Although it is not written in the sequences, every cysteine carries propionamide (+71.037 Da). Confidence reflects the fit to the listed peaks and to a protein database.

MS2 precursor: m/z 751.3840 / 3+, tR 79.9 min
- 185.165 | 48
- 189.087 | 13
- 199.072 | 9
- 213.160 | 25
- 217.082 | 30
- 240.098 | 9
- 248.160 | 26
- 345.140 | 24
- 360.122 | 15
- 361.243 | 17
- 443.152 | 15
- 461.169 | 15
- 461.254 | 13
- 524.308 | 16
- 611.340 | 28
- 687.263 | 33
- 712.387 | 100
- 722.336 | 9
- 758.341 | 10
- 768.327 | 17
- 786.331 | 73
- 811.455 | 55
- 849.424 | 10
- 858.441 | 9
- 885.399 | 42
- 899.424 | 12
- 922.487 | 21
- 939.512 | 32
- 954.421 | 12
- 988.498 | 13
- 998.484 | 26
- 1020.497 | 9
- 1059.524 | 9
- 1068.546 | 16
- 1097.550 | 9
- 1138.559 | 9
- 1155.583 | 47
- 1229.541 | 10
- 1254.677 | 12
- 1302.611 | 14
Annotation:
ion	m/z
a(2)	185.165
int TS	189.087
int SE-H2O	199.072
b(2)	213.160
int SE	217.082
y(2)	248.160
int SEQ	345.140
int PN[+0.9840]M[+15.9949]	360.122
y(3)	361.243
int PN[+0.9840]M[+15.9949]T	461.169
y(8)-H2O²⁺	461.254
y(4)	524.308
y(5)	611.340
int PN[+0.9840]M[+15.9949]TPE	687.263
y(6)	712.387
y(7)	811.455
b(8)	899.424
y(8)-NH3	922.487
y(8)	939.512
y(18)-CH4SO²⁺	988.498
b(9)	998.484
y(18)²⁺	1020.497
y(9)	1068.546
b(10)	1097.550
y(10)-NH3	1138.559
y(10)	1155.583
Ranked matches:
  LVPN[+0.9840]M[+15.9949]TPEVVSEQVTSYLTK - probable
Modifications: deamidation on N4 and oxidation on M5
Elemental formula: C99H162N22O35S
Monoisotopic mass: 2251.1294 Da
Error: +0.4 ppm
Intensity explained: 73%
Taxon: Bos taurus
Measured neutral mass: 2251.130 Da

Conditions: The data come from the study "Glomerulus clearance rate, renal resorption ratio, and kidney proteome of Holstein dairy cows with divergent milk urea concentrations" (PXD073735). Sample species: Bos taurus. Sample conditions: strain: German Holstein; material: kidney cortex and medulla; medium: total mixed ration, 15% crude protein. Cleavage enzyme: trypsin. The experiment used Q Exactive HF as its mass spectrometer.